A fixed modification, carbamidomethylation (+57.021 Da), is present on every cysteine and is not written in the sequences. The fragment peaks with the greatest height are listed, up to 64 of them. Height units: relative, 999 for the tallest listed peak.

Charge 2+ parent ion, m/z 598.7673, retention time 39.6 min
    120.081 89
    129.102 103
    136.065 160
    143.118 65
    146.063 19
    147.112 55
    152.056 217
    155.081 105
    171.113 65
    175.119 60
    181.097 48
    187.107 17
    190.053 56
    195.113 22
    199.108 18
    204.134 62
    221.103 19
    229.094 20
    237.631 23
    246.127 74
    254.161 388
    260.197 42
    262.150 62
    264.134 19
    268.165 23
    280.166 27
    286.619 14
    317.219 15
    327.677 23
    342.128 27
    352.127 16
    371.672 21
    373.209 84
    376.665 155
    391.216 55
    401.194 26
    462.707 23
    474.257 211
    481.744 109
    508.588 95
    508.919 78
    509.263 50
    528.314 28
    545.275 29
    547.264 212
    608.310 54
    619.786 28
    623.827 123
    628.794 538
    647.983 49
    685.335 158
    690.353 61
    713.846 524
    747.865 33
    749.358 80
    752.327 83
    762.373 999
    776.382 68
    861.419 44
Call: GLPRS[Phospho]RDCR [possible]
Fragment matches: 175.12 (y(1)), 171.11 (b(2)), 268.17 (b(3)), 143.12 (a(2))

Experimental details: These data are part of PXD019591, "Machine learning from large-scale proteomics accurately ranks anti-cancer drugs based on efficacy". The specimen is from Homo sapiens. Sample details: material: cancer cell line. The protease used was trypsin. Measured on Q Exactive Plus.